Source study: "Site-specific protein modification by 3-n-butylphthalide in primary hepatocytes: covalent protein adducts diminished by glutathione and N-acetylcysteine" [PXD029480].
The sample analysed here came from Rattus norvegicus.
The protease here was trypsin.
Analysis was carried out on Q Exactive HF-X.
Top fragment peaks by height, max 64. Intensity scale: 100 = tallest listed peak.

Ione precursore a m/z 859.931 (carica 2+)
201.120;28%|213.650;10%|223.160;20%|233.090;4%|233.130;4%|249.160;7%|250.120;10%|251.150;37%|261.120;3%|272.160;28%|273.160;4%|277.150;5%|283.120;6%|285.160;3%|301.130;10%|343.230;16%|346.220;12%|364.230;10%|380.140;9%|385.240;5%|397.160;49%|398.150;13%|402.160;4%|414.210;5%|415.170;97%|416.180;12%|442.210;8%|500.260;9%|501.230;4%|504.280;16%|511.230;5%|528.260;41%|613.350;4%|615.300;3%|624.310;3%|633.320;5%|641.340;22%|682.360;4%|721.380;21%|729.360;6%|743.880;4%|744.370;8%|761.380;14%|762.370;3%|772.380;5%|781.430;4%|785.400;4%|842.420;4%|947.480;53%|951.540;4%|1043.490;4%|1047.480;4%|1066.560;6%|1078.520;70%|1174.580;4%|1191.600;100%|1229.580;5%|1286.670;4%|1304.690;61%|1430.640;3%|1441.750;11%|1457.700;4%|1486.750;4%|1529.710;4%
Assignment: NYHLLMSVQESLER
Match confidence: 99%
Modifications: none
Molecular formula: C74H119N21O24S
Theoretical neutral mass: 1717.8458 Da
Matched intensity: 70%
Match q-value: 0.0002
Protein match: Glutamate dehydrogenase 1, mitochondrial (Glud1, P10860)
Residues: 463-476
Organism: Rattus norvegicus
Residues whose order the peaks leave open: N1-Y2, S7-V8, S11-R14
Peaks accounted for: 1191.600 y10, 415.170 b3, 1078.520 y9, 1304.690 y11, 947.480 y8, 397.160 b3-H2O, 528.260 b4, 251.150 internal HL, 641.340 b5, 721.380 y12^2, 504.280 y4, 761.380 y6, 398.150 b3-NH3, 1441.750 y12, 250.120 a2, 301.130 internal YH, 500.260 a4, 633.320 y5, 772.380 b6, 511.230 b4-NH3, 1286.670 y11-H2O, 613.350 a5, 1174.580 y10-NH3, 624.310 b5-NH3